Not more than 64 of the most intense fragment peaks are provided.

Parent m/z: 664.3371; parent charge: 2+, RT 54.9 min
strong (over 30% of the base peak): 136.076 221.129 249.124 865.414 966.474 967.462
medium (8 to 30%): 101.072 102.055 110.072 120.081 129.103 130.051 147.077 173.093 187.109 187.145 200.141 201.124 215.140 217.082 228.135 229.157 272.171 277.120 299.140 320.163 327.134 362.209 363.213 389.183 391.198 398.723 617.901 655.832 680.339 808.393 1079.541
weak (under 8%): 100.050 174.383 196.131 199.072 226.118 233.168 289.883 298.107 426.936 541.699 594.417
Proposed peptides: {"TFLTGGASGTYPR": "99%"}
Modifications: none
Formula: C59H90N16O19
Theoretical neutral mass: 1326.6568 Da
Error: +2.1 ppm
Matched intensity: 55%
Cleavages seen: 6 of 12
Neutral mass: 1326.660 Da
Explained peaks:
272.171  y_2 +PR
680.339  y_6
808.393  y_8 +GA
865.414  y_9 +G
966.474  y_10 +T
1079.541  y_11 +L
249.124  b_2 +TF
362.209  b_3 +L
221.129  a_2
655.832  p-17^2
187.145  int(LT-28)
215.140  int(LT)
120.081  immonium F
136.076  immonium Y

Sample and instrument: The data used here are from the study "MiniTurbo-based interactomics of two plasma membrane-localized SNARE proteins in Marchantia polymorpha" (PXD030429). Taxonomy: Marchantia polymorpha. The proteins had been digested by trypsin. Fragmentation was carried out by HCD, with Q Exactive as the instrument.